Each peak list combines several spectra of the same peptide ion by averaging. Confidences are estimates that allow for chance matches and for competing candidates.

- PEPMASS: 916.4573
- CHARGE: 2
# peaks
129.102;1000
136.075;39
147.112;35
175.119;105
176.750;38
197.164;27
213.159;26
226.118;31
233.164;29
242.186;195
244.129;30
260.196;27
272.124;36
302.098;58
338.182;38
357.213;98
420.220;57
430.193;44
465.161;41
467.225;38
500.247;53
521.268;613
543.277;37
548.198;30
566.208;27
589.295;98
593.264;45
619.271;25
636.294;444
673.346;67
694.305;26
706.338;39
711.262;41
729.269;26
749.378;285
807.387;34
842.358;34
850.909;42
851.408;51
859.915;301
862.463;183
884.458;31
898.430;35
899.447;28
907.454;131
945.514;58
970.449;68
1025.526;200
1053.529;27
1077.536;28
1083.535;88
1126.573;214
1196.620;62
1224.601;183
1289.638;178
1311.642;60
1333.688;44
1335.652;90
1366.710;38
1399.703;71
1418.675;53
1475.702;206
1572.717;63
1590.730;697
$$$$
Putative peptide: IKN(+0.98)GEYTYIIN(+0.98)TTSGR [99%]
Modified residues: deamidation on N3 and deamidation on N11
Formula: C80H126N20O29
Monoisotopic mass: 1830.9000 Da
Share of listed intensity explained: 66%
Order taken from the database: T13-G15
Marked peaks: 175.119: y1; 420.220: y4; 521.268: y5; 636.294: y6; 749.378: y7; 862.463: y8; 1025.526: y9; 1126.573: y10; 1289.638: y11; 1418.675: y12; 1475.702: y13; 1590.730: y14; 859.915: y15 2+; 242.186: b2; 357.213: b3; 543.277: b5; 706.338: b6; 807.387: b7; 970.449: b8; 1083.535: b9; 1196.620: b10; 1311.642: b11; 619.271: y6-NH3; 1572.717: y14-H2O; 850.909: y15-H2O 2+; 851.408: y15-NH3 2+; 907.454: p-H2O 2+; 244.129: internal KN(+0.98); 302.098: internal N(+0.98)GE; 430.193: internal KN(+0.98)GE; 465.161: internal N(+0.98)GEY; 136.075: imm. Y

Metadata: organism=Escherichia coli. These are HCD spectra.